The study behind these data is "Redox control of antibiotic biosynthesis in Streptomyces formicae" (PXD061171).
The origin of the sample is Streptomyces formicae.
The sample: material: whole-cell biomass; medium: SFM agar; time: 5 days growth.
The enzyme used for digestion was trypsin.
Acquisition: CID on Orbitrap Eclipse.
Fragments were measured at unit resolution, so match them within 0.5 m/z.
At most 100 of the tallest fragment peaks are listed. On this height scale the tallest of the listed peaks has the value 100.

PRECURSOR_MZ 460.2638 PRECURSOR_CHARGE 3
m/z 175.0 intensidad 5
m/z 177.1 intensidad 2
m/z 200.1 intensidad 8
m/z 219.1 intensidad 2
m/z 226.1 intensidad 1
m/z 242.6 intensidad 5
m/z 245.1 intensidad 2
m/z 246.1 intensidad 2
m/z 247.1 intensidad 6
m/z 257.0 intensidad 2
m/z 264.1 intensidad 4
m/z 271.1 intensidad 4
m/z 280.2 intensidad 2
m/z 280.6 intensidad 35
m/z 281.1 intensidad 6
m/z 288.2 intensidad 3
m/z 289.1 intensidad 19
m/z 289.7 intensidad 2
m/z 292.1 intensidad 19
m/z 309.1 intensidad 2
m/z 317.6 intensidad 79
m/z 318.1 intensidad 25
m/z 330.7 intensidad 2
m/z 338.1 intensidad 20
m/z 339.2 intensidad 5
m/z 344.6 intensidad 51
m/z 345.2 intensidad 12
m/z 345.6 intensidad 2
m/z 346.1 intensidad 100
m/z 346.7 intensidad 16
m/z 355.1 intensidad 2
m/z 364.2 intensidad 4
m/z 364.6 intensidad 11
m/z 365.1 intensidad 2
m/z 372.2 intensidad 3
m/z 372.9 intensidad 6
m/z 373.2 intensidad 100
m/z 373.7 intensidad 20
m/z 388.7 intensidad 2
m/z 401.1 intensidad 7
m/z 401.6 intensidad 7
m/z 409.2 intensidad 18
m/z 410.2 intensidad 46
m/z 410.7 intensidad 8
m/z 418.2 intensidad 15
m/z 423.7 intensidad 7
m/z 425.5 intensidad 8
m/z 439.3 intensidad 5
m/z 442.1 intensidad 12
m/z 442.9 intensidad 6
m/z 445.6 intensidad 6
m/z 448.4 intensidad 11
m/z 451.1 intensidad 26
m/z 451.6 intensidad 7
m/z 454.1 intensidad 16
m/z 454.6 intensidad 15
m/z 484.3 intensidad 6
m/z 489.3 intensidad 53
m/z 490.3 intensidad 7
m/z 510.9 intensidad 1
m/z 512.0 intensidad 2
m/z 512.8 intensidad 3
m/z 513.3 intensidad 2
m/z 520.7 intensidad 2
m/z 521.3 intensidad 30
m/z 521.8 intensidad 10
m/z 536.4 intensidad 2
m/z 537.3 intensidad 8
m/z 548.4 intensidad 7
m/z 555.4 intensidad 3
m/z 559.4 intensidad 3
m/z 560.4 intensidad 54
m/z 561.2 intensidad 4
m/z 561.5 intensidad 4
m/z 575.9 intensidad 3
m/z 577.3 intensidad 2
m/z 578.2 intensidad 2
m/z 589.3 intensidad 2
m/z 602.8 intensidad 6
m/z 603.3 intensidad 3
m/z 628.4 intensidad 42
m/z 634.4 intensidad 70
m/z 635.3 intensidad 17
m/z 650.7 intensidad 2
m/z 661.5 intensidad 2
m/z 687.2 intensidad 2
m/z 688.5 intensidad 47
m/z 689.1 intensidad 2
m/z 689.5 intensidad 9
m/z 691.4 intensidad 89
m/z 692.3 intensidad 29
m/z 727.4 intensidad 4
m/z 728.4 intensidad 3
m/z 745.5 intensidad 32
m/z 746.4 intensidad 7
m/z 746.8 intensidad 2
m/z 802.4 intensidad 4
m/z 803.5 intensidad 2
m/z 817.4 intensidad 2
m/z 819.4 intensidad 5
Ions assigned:
- y2 +YR, 338.1
- y3 +A, 409.2
- y4 +Q, 537.3
- y5 +P, 634.4
- y5^2, 317.6
- y6 +G, 691.4
- y6^2, 346.1
- y7 +Q, 819.4
- y7^2, 410.2
- b1 +(tmtpro)-I, 418.2
- b2 +A, 489.3
- b3 +A, 560.4
- b4 +Q, 688.5
- b5 +G, 745.5
- b5^2, 373.2
- b8^2 +PQA, 521.3
- prec-18^3, 454.6
- b2+i, 490.3
- b3+i, 561.2
- y5+i, 635.3
- y6+i, 692.3
- b5+i, 746.4
Ranking:
1. (tmtpro)-IAAQGPQAYR (0.99)
PTMs: a TMTpro tag on the N-terminus; Chemical formula: C55[13C]7H100N16[15N]2O17; Precursor error: +0.5 ppm; Matched intensity: 60%; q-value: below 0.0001; Protein's organism: Streptomyces formicae; Neutral mass: 1377.770 Da; Order not shown by the fragments: Y9-R10